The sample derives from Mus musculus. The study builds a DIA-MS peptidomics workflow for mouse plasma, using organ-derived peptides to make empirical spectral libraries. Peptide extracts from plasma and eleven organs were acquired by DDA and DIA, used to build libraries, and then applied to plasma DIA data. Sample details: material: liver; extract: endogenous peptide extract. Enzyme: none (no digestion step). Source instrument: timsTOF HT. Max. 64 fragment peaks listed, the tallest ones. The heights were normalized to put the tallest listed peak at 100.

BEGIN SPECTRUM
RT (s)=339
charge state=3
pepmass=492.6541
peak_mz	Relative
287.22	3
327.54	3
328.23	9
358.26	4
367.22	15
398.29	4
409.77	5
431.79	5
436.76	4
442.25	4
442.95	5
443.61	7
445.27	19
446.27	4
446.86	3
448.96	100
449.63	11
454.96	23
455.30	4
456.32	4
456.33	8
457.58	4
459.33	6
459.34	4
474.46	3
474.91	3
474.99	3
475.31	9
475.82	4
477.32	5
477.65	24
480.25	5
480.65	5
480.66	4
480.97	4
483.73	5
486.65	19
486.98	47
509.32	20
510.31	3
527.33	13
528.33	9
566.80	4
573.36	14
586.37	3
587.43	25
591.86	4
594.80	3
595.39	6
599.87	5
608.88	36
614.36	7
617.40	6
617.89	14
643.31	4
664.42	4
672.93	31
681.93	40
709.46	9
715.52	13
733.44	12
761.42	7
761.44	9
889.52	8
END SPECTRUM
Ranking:
  RIKESFKKKAKL - secure
PTMs: none | Chemical formula: C68H122N20O16 | Theoretical neutral mass: 1474.9348 Da | Intensity explained: 48% | From protein: Peroxisomal trans-2-enoyl-CoA reductase (Pecr, Q99MZ7) | Observed mass: 1474.940 Da
Peak annotations: {"y4": 459.33, "y5": 587.43, "y6": 715.52, "y6++": 358.26, "y7++": 431.79, "y8++": 475.31, "b3": 398.29, "b4": 527.33, "b5": 614.36, "b6": 761.44, "b7": 889.52, "b7++": 445.27, "b8++": 509.32, "b9++": 573.36, "b10++": 608.88, "b11++": 672.93, "b4-NH3": 510.31, "b7-NH3++": 436.76, "b10-H2O++": 599.87, "b11-NH3++": 664.42, "a5": 586.37, "a6": 733.44, "precursor-H2O+++": 486.65, "precursor-NH3+++": 486.98, "internal KKA": 328.23, "internal KKKA": 456.33}